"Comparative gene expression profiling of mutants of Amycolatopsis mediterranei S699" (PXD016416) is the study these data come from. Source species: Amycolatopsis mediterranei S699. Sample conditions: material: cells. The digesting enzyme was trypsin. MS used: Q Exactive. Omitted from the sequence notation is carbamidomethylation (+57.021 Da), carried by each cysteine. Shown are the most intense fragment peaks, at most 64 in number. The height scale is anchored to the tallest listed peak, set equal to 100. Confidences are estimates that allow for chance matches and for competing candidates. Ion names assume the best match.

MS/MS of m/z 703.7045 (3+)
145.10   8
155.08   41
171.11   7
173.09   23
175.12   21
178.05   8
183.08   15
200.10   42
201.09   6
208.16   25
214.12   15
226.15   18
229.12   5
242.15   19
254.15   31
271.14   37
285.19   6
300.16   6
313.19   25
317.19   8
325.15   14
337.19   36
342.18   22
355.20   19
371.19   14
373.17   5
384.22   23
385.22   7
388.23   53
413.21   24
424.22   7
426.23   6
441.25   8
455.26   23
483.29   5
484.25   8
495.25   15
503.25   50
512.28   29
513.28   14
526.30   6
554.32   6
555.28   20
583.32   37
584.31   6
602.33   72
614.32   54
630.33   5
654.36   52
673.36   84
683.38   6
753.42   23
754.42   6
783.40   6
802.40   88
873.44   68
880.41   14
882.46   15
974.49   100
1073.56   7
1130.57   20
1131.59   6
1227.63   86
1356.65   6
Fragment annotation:
175.12	y1
317.19	y3
388.23	y4
503.25	y5
602.33	y6
673.36	y7
337.19	y7^2+
802.40	y8
873.44	y9
974.49	y10
1073.56	y11
1130.57	y12
1227.63	y13
614.32	y13^2+
200.10	b2
271.14	b3
342.18	b4
413.21	b5
512.28	b6
583.32	b7
654.36	b8
753.42	b9
882.46	b10
300.16	y3-NH3
584.31	y6-H2O
183.08	b2-NH3
325.15	b4-NH3
495.25	b6-NH3
385.22	a5
145.10	internal TA-CO
155.08	internal PG
171.11	internal AV
173.09	internal TA
201.09	internal AE
214.12	internal AAA
229.12	internal VE
242.15	internal AAV
254.15	internal PGV
313.19	internal AAAV
355.20	internal PGVT
371.19	internal AAVE
426.23	internal PGVTA
555.28	internal PGVTAE
Possible identities:
#1 AQAAAVAAVEPGVTAEAVDAAAR 0.99
Matched intensity: 86%; Backbone bonds with an ion: 20 of 22; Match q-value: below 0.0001; Taxon: Amycolatopsis mediterranei; Neutral mass: 2108.092 Da; Order not shown by the fragments: A1-Q2